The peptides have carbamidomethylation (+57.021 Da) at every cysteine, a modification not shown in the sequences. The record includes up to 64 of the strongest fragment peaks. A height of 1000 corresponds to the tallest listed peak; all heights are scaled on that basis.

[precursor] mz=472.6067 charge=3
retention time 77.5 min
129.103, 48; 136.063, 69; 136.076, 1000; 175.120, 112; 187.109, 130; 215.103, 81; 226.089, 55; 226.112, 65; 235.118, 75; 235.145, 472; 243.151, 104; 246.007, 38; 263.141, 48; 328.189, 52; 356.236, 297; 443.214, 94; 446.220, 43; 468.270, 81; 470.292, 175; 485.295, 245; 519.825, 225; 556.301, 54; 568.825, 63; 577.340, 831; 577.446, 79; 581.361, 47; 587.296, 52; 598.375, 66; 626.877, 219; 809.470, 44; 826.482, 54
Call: YVDVIDILPGRR
Assignment confidence: 0.99
PTMs: none
Formula: C64H106N18O18
Matched intensity: 88%
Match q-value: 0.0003
Taxon: Pogona vitticeps
Precursor neutral mass: 1414.798 Da
Labelled peaks: 175.120: y1, 485.295: y4, 243.151: y4^2, 598.375: y5, 356.236: y6^2, 826.482: y7, 470.292: y8^2, 519.825: y9^2, 577.340: y10^2, 626.877: y11^2, 263.141: b2, 468.270: y4-NH3, 581.361: y5-NH3, 809.470: y7-NH3, 568.825: y10-NH3^2, 235.145: a2, 187.109: internal VD-CO, 215.103: internal VD, 328.189: internal DVI, 443.214: internal DVID, 136.076: imm Y

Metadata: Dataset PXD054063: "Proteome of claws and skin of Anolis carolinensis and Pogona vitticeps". The study covers Anolis carolinensis and Pogona vitticeps. Experimental condition: material: back skin. Proteins were cut into peptides with trypsin. Which instrument and fragmentation? Orbitrap Exploris 480 and HCD.